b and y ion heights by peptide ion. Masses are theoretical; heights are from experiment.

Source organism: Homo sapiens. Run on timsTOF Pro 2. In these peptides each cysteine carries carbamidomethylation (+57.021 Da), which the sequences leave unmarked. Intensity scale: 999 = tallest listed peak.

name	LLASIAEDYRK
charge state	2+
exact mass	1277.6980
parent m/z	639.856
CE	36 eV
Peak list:
Mz 227.175 Int 785 <b2>
Mz 385.245 Int 350 <b4>
Mz 466.277 Int 512 <y3>
Mz 569.366 Int 401 <b6>
Mz 581.304 Int 376 <y4>
Mz 710.347 Int 495 <y5>
Mz 781.384 Int 999 <y6>
Mz 894.468 Int 546 <y7>
Mz 981.500 Int 529 <y8>
Mz 1052.537 Int 461 <y9>
Mz 1165.621 Int 384 <y10>
//

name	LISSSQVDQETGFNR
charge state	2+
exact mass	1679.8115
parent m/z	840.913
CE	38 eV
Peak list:
Mz 227.175 Int 566 <b2>
Mz 289.162 Int 525 <y2>
Mz 314.207 Int 515 <b3>
Mz 436.230 Int 391 <y3>
Mz 488.271 Int 608 <b5>
Mz 493.252 Int 999 <y4>
Mz 594.299 Int 855 <y5>
Mz 616.330 Int 340 <b6>
Mz 715.398 Int 721 <b7>
Mz 723.342 Int 536 <y6>
Mz 830.425 Int 185 <b8>
Mz 851.401 Int 628 <y7>
Mz 966.428 Int 505 <y8>
Mz 1065.496 Int 598 <y9>
Mz 1087.527 Int 113 <b10>
Mz 1193.555 Int 566 <y10>
Mz 1280.587 Int 216 <y11>
Mz 1367.619 Int 391 <y12>
Mz 1392.664 Int 258 <b13>
Mz 1454.651 Int 278 <y13>
//

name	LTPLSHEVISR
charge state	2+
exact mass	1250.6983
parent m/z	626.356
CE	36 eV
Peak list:
Mz 262.151 Int 192 <y2>
Mz 312.192 Int 59 <b3>
Mz 375.235 Int 206 <y3>
Mz 425.276 Int 29 <b4>
Mz 474.303 Int 380 <y4>
Mz 603.346 Int 723 <y5>
Mz 649.367 Int 48 <b6>
Mz 740.405 Int 403 <y6>
Mz 778.409 Int 57 <b7>
Mz 827.437 Int 999 <y7>
Mz 877.478 Int 59 <b8>
Mz 940.521 Int 369 <y8>
Mz 1037.574 Int 659 <y9>
Mz 1077.594 Int 110 <b10>
Mz 1138.621 Int 34 <y10>
//

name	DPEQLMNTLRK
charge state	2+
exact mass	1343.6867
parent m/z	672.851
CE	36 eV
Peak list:
Mz 470.188 Int 721 <b4>
Mz 517.346 Int 999 <y4>
Mz 762.429 Int 666 <y6>
Mz 875.513 Int 680 <y7>
Mz 1003.572 Int 513 <y8>
Mz 1132.614 Int 819 <y9>
//

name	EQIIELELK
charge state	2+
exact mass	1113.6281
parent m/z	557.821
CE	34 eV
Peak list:
Mz 260.197 Int 548 <y2>
Mz 371.193 Int 187 <b3>
Mz 389.239 Int 333 <y3>
Mz 502.324 Int 465 <y4>
Mz 631.366 Int 999 <y5>
Mz 744.450 Int 222 <y6>
Mz 857.534 Int 465 <y7>
Mz 985.593 Int 76 <y8>
//

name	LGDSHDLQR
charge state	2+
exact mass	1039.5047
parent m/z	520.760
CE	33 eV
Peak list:
Mz 286.140 Int 739 <b3>
Mz 303.178 Int 673 <y2>
Mz 416.262 Int 999 <y3>
Mz 531.289 Int 630 <y4>
Mz 668.347 Int 337 <y5>
Mz 755.379 Int 717 <y6>
Mz 870.406 Int 586 <y7>
Mz 927.428 Int 521 <y8>
//

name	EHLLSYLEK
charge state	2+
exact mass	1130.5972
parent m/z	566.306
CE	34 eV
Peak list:
Mz 267.109 Int 201 <b2>
Mz 380.193 Int 999 <b3>
Mz 389.239 Int 350 <y3>
Mz 493.277 Int 731 <b4>
Mz 552.303 Int 313 <y4>
Mz 580.309 Int 649 <b5>
Mz 639.335 Int 656 <y5>
Mz 743.372 Int 261 <b6>
Mz 752.419 Int 619 <y6>
Mz 856.456 Int 179 <b7>
Mz 865.503 Int 447 <y7>
Mz 985.499 Int 611 <b8>
//